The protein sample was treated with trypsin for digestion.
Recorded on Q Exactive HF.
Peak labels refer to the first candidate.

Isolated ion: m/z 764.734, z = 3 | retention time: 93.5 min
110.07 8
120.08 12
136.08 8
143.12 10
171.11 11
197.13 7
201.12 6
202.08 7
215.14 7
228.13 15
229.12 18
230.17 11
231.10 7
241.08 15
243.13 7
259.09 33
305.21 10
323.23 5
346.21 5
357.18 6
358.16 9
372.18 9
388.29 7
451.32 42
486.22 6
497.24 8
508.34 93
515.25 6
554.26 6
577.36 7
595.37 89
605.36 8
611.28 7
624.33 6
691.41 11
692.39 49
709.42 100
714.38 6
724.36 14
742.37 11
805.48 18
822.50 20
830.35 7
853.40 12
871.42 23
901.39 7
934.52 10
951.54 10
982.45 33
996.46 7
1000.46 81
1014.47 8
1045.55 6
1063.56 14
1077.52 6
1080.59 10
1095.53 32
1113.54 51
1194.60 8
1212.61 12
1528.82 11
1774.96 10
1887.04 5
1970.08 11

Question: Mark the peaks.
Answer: 451.32: y1+ +K(tmtpro), 508.34: y2+ +G, 595.37: y3+ +S, 709.42: y4+ +N, 822.50: y5+ +L, 951.54: y6+ +E, 1080.59: y7+ +E, 171.11: b2+ +VA, 228.13: b3+ +G, 515.25: b6+ +TGE, 742.37: b9+ +GGL, 871.42: b10+ +E, 1000.46: b11+ +E, 1113.54: b12+ +L, 1212.61: b13+ +V, 577.36: y3-H2O+, 691.41: y4-H2O+, 692.39: y4-NH3+, 346.21: y4-H2O++, 805.48: y5-NH3+, 934.52: y6-NH3+, 1063.56: y7-NH3+, 497.24: b6-H2O+, 554.26: b7-H2O+, 611.28: b8-H2O+, 724.36: b9-H2O+, 853.40: b10-H2O+, 982.45: b11-H2O+, 1095.53: b12-H2O+, 1194.60: b13-H2O+, 143.12: a2+, 714.38: a9+, 201.12: internal-VE-CO, 202.08: internal-NS, 215.14: internal-LE-CO, 229.12: internal-VE, 231.10: internal-EE-CO, 241.08: internal-EE-H2O, 243.13: internal-LE, 259.09: internal-EE, 357.18: internal-ELN, 358.16: internal-VEE, 372.18: internal-LEE, 486.22: internal-EELN, 305.21: intact tag

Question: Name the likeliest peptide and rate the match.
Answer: VAGTGEGGLEELVEELNSGK(tmtpro)
Reliability: 0.99
Also possible: none

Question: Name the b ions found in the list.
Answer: b2, b3, b6, b9, b10, b11, b12 and b13.

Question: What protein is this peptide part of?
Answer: Drebrin-like protein (Dbnl, Q9JHL4), residues 42 to 61.

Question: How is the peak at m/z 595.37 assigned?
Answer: Ion y3+ is the peak at m/z 595.37: the last 3 residues (SGK), charge 1+.

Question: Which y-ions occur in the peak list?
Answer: y1, y2, y3, y4, y5, y6 and y7.